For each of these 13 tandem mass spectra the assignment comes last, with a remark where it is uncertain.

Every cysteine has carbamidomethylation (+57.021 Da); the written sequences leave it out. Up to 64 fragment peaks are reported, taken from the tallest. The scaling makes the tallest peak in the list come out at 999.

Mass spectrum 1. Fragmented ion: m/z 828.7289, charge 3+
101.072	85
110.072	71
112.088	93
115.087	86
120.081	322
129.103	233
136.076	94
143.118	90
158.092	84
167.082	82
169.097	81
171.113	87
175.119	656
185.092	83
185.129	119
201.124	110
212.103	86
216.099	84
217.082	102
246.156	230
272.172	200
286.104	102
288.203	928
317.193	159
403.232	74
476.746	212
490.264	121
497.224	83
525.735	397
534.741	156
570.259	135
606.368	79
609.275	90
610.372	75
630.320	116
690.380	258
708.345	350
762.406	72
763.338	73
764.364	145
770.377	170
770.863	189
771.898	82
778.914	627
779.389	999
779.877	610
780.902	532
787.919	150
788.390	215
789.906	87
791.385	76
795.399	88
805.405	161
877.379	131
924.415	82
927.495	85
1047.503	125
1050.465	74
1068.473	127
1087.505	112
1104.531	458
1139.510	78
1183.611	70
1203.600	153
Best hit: RLS(+79.97)TAVTDSGAAAVGNQDSLSDIR
P(correct): 0.70
Other contenders: RLST(+79.97)AVTDSGAAAVGNQDSLSDIR 0.30
Ions assigned (top candidate): y1 +R = 175.119; y2 +I = 288.203; y3 +D = 403.232; y4 +S = 490.264; y6 +SL = 690.380; y7 +D = 805.405; y9 +NQ = 1047.503; y10 +G = 1104.531; y11 +V = 1203.600; b5 = 609.275; b6 +V = 708.345; b8 +TD = 924.415; b10 +SG = 1068.473; b10^2+ = 534.741; b11 +A = 1139.510; b11^2+ = 570.259; y1-17 = 158.092; y10-17 = 1087.505; b6-98 = 610.372; b7-18 = 791.385; b9-18^2+ = 497.224; b10-18 = 1050.465; b10-18^2+ = 525.735; b13-98 = 1183.611; internal AV-28 = 143.118; internal AV = 171.113; internal VT = 201.124; internal SGA = 216.099; internal TD = 217.082; imm. Q = 101.072; imm. R-17 = 112.088

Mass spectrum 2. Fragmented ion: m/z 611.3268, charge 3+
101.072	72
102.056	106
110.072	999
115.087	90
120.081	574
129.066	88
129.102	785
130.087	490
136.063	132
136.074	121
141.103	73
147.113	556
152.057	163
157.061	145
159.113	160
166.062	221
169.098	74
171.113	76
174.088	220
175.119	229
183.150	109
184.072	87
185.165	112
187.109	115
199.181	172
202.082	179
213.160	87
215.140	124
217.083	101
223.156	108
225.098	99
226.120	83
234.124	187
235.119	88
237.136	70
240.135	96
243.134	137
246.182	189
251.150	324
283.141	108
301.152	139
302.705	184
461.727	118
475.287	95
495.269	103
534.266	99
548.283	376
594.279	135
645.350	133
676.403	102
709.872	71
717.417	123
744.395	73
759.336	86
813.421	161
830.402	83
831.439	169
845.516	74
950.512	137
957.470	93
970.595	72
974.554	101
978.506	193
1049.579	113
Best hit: NSVLESEVEKLETQVK
P(correct): 0.99
Precursor error: +0.6 ppm
Backbone bonds with an ion: 10 of 15
Ions assigned: y1 +K = 147.113; y2 +V = 246.182; y4 +TQ = 475.287; y6 +LE = 717.417; y7 +K = 845.516; y8 +E = 974.554; y11^2+ +SEV = 645.350; y12^2+ +E = 709.872; b2 +NS = 202.082; b3 +V = 301.152; y1-18 = 129.102; y1-17 = 130.087; b2-18 = 184.072; b3-18 = 283.141; a2 = 174.088; imm. Q = 101.072; imm. E = 102.056

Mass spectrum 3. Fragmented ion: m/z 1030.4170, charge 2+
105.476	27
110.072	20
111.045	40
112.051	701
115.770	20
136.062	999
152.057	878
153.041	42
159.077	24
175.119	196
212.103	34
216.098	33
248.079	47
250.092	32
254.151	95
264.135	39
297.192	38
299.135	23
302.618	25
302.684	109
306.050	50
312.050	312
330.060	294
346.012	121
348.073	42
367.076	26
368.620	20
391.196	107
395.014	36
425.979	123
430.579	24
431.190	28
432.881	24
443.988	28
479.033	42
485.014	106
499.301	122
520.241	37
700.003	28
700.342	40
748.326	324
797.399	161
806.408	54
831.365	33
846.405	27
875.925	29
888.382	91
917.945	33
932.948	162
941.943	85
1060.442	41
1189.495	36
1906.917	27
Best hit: LGTASSQQEGDGT(+79.97)PMETDR
P(correct): 0.90
Precursor error: -0.3 ppm
Backbone bonds with an ion: 4 of 18
Ions assigned: y1 +R = 175.119; y3 +TD = 391.196; y4 +E = 520.241; y6 +PM = 748.326; y7-98 = 831.365; y8-98 = 888.382; y10-98 = 1060.442; y11-98 = 1189.495; b3-18 = 254.151

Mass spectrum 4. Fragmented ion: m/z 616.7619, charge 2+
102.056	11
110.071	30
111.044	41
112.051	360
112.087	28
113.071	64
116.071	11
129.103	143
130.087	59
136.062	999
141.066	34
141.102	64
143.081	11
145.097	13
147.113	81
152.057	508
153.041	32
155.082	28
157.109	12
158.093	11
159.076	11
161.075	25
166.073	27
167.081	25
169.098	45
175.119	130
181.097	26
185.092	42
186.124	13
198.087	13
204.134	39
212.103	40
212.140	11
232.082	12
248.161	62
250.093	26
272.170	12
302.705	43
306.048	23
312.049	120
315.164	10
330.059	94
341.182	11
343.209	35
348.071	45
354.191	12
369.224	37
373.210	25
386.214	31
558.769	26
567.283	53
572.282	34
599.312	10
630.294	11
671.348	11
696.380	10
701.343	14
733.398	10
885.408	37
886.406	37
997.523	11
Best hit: TT(+79.97)PNGSVYEGK
P(correct): 0.80
Other contenders: T(+79.97)TPNGSVYEGK 0.05; none of these 0.15
Ions assigned (top candidate): y1 +K = 147.113; y2 +G = 204.134; y1-18 = 129.103; y1-17 = 130.087; y2-18 = 186.124; y3-18 = 315.164; b2-98 = 185.092; imm. E = 102.056

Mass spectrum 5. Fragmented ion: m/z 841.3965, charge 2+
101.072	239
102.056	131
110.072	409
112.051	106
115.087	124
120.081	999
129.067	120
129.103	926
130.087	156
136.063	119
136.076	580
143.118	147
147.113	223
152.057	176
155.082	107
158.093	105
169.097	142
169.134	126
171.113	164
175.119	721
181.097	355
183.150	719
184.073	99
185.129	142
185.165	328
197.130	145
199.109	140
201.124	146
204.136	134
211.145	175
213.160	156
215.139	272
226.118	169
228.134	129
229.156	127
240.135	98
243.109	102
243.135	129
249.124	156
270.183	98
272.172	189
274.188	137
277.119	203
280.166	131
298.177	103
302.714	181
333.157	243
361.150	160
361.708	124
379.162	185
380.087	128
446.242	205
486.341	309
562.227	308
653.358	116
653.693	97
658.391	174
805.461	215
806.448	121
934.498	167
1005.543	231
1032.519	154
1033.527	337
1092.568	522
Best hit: (-17.03)-QST(+79.97)PISAEFGDLVVR
P(correct): 0.70
Other contenders: (-17.03)-QS(+79.97)TPISAEFGDLVVR 0.30
Ions assigned (top candidate): y1 +R = 175.119; y2 +V = 274.188; y4 +LV = 486.341; y6 +GD = 658.391; y7 +F = 805.461; y8 +E = 934.498; y9 +A = 1005.543; y10 +S = 1092.568; b3 +(-17.03)-QST(+79.97) = 380.087; y1-17 = 158.093; b4-98 = 379.162; internal PIS-18 = 280.166; internal PIS = 298.177; imm. Q = 101.072; imm. E = 102.056; imm. F = 120.081

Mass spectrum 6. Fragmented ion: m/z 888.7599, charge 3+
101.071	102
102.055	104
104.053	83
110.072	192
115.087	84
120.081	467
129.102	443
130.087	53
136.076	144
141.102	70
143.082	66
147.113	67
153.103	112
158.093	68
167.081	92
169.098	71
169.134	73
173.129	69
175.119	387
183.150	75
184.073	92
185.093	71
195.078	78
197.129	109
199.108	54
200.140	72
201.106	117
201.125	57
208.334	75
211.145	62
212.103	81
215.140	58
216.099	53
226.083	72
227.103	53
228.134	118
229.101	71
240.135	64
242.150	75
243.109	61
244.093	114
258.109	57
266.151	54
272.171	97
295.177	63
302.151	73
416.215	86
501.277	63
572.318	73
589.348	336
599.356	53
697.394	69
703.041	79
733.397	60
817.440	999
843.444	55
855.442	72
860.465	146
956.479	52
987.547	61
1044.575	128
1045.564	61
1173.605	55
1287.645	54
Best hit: SEKAPS(+79.97)PVQEIMNEGGIPMPGFIR
P(correct): 0.80
Other contenders: S(+79.97)EKAPSPVQEIMNEGGIPMPGFIR 0.05
Ions assigned (top candidate): y1 +R = 175.119; y5 = 589.348; y5^2+ = 295.177; y7 +PM = 817.440; y9 +GI = 987.547; y10 +G = 1044.575; y11 +E = 1173.605; y12 +N = 1287.645; b4 = 416.215; y1-17 = 158.093; y5-17 = 572.318; internal EGG-18 = 226.083; internal GGI = 228.134; internal EGG = 244.093; internal PGF = 302.151; imm. Q = 101.071; imm. E = 102.055; imm. M = 104.053; imm. F = 120.081

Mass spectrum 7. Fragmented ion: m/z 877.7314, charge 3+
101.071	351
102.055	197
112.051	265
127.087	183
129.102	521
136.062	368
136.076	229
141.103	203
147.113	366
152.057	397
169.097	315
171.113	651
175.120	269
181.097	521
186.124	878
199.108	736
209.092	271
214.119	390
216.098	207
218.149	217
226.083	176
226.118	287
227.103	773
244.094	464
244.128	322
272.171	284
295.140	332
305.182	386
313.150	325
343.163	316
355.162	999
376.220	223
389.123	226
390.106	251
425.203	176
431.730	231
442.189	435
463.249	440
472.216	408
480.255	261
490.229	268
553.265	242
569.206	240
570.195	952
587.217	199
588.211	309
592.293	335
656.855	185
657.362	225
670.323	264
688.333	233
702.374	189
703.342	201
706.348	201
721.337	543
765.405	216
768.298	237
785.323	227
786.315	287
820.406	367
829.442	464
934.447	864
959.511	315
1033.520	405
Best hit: QPT(+79.97)PTPTPEQPTNEVNVEESASAK
P(correct): 0.75
Other contenders: QPTPT(+79.97)PTPEQPTNEVNVEESASAK 0.10; none of these 0.15
Ions assigned (top candidate): y1 +K = 147.113; y2 +A = 218.149; y3 +S = 305.182; y4 +A = 376.220; y5 +S = 463.249; y6 +E = 592.293; y7 +E = 721.337; y8 +V = 820.406; y9 +N = 934.447; y10 +V = 1033.520; b2 +QP = 226.118; y1-18 = 129.102; b2-17 = 209.092; b3-18 = 389.123; b3-17 = 390.106; b5-18 = 587.217; b5-17 = 588.211; b7-18 = 785.323; b7-17 = 786.315; a1 = 101.071; internal PTN-18 = 295.140; internal PTN = 313.150; internal NEV = 343.163; internal PEQ = 355.162; internal PTPE = 425.203; internal PTPEQ = 553.265; imm. E = 102.055

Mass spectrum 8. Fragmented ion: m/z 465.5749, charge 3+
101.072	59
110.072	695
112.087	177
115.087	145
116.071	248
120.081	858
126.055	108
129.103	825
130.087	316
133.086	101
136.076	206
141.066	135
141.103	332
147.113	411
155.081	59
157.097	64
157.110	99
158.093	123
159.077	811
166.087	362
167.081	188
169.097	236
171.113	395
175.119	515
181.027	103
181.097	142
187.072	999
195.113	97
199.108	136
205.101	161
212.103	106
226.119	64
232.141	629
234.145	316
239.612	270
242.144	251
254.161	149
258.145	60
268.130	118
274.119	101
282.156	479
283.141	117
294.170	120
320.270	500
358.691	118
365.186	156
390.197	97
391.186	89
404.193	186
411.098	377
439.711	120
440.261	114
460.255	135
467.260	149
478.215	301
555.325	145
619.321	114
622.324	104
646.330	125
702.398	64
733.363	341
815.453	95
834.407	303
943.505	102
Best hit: DAAPPAGPYSHAIK
P(correct): 0.90
Precursor error: +2.8 ppm
Backbone bonds with an ion: 5 of 13
Ions assigned: y1 +K = 147.113; y5 = 555.325; y7 +PY = 815.453; y9 +AG = 943.505; b2 +DA = 187.072; y1-18 = 129.103; y1-17 = 130.087; a2 = 159.077; internal PAG = 226.119; imm. H = 110.072; imm. Y = 136.076

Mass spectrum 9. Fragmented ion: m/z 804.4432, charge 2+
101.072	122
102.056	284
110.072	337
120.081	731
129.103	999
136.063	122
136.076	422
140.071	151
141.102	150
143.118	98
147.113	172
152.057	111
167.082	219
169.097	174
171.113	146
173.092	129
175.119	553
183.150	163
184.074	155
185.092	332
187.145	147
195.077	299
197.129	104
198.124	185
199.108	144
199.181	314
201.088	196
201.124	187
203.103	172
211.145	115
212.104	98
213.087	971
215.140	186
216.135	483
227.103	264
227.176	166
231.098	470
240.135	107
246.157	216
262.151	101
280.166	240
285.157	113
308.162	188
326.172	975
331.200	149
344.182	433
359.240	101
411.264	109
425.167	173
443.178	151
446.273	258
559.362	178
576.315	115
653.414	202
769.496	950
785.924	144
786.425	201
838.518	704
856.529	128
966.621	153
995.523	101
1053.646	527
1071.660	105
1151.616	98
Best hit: ETLISKS(+79.97)PILSALR
P(correct): 0.95
Other contenders: ETLIS(+79.97)KSPILSALR 0.05
Precursor error: +1.4 ppm
Backbone bonds with an ion: 8 of 13
Ions assigned (top candidate): y1 +R = 175.119; y3 +AL = 359.240; y4 +S = 446.273; y5 +L = 559.362; y7 +PI = 769.496; y10 +SKS(+79.97) = 1151.616; y10^2+ = 576.315; b2 +ET = 231.098; b3 +L = 344.182; y8-98 = 838.518; y9-98 = 966.621; y10-98 = 1053.646; b2-18 = 213.087; b3-18 = 326.172; a1 = 102.056; a2 = 203.103; internal PI-28 = 183.150; internal TL-28 = 187.145; internal TL-18 = 197.129; internal SK-18 = 198.124; internal LI-28 = 199.181; internal IS = 201.124; internal PI = 211.145; internal TL = 215.140; internal SK = 216.135; internal LI = 227.176; internal PILS = 411.264

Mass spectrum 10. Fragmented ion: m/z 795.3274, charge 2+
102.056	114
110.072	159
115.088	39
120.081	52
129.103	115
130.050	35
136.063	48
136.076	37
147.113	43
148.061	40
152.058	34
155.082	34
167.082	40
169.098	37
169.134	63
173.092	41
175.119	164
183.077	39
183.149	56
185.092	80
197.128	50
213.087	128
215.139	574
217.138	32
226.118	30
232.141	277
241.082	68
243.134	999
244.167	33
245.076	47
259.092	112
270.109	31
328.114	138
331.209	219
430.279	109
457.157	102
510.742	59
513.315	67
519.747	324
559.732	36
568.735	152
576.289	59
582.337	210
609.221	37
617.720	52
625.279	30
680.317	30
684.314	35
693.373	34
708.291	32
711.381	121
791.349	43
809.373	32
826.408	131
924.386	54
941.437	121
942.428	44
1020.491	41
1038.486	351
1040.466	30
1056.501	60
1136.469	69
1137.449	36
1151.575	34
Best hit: LELPDDES(+79.97)T(+79.97)VVGR
P(correct): 0.99
Precursor error: -1.3 ppm
Backbone bonds with an ion: 6 of 12
Ions assigned: y1 +R = 175.119; y2 +G = 232.141; y3 +V = 331.209; y4 +V = 430.279; y10^2+ = 617.720; b2 +LE = 243.134; y5-98 = 513.315; y6-98 = 680.317; y8-98 = 924.386; y10-98 = 1136.469; y10-98^2+ = 568.735; y11-98^2+ = 625.279; a2 = 215.139; internal PD-28 = 185.092; internal PD = 213.087; internal DE = 245.076; internal PDD = 328.114; internal PDDE = 457.157; imm. E = 102.056

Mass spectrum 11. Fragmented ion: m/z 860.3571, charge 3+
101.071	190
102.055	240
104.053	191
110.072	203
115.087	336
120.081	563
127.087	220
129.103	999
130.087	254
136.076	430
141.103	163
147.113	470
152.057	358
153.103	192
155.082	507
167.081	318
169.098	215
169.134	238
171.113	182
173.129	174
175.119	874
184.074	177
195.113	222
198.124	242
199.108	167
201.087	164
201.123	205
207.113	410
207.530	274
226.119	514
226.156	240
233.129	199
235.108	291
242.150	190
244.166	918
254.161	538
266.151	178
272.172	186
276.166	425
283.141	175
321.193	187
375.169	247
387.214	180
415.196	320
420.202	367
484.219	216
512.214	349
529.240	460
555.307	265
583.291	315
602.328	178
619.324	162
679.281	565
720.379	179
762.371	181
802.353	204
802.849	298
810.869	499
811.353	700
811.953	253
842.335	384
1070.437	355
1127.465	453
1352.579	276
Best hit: SFTS(+79.97)PVPGPYNPQGPMYGSDMNR
P(correct): 0.65
Other contenders: SFTSPVPGPY(+79.97)NPQGPMYGSDMNR 0.10; SFT(+79.97)SPVPGPYNPQGPMYGSDMNR 0.10
Ions assigned (top candidate): y1 +R = 175.119; y3 +MN = 420.202; y6 +GSD = 679.281; y7 +Y = 842.335; y9 +PM = 1070.437; y10 +G = 1127.465; y12 +PQ = 1352.579; b2 +SF = 235.108; a2 = 207.113; internal PQG = 283.141; internal PYN = 375.169; internal PGPY = 415.196; internal PGPYN = 529.240; imm. Q = 101.071; imm. M = 104.053; imm. F = 120.081; imm. Y = 136.076

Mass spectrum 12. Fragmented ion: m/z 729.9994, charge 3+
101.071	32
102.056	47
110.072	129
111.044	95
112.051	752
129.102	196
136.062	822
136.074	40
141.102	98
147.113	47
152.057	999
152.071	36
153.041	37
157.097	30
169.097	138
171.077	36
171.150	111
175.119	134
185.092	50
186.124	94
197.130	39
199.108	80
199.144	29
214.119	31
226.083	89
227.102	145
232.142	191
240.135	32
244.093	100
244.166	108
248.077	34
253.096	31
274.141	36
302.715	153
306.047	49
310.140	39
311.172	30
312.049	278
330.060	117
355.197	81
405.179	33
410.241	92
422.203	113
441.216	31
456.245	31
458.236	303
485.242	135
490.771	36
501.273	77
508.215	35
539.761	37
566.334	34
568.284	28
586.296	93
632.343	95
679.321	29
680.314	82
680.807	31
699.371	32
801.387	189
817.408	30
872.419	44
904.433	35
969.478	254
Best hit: ENLT(+79.97)PEKTPEPASQQPEGR
P(correct): 0.60
Other contenders: ENLTPEKT(+79.97)PEPASQQPEGR 0.30
Ions assigned (top candidate): y1 +R = 175.119; y2 +G = 232.142; y4 +PE = 458.236; y5 +Q = 586.296; y7 +SQ = 801.387; y8 +A = 872.419; y9 +P = 969.478; y9^2+ = 485.242; b2 +EN = 244.093; y5-18 = 568.284; b2-18 = 226.083; a1 = 102.056; internal PEK = 355.197; internal PEKT = 456.245; imm. Q = 101.071

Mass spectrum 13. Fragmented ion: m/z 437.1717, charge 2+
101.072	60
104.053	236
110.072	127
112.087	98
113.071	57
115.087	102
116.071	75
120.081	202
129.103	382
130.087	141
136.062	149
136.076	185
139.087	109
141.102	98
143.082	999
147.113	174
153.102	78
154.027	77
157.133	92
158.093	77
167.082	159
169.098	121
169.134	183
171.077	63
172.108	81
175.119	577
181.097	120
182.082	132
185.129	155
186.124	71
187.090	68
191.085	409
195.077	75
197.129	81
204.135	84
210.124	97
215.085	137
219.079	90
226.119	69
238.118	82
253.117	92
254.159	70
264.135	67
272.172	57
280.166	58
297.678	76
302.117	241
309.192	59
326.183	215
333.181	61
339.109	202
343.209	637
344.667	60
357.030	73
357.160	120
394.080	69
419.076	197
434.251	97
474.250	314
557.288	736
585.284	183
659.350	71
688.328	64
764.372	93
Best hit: SMT(+79.97)MPAR
P(correct): 0.99
Precursor error: +0.3 ppm
Backbone bonds with an ion: 4 of 6
Ions assigned: y1 +R = 175.119; y3 +PA = 343.209; y4 +M = 474.250; b2 +SM = 219.079; y1-17 = 158.093; y3-17 = 326.183; y5-98 = 557.288; y6-98 = 688.328; y6-98^2+ = 344.667; b3-98 = 302.117; a2 = 191.085; imm. M = 104.053; imm. R-17 = 112.087

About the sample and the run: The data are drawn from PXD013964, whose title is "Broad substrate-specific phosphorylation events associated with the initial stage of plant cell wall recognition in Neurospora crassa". The sample derives from Neurospora crassa. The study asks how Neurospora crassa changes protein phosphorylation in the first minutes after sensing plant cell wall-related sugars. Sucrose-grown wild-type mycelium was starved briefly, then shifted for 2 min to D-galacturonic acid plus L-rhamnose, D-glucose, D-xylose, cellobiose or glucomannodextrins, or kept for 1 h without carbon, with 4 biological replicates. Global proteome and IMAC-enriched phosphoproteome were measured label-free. Proteins were subjected to digestion with trypsin. Acquired on Q Exactive.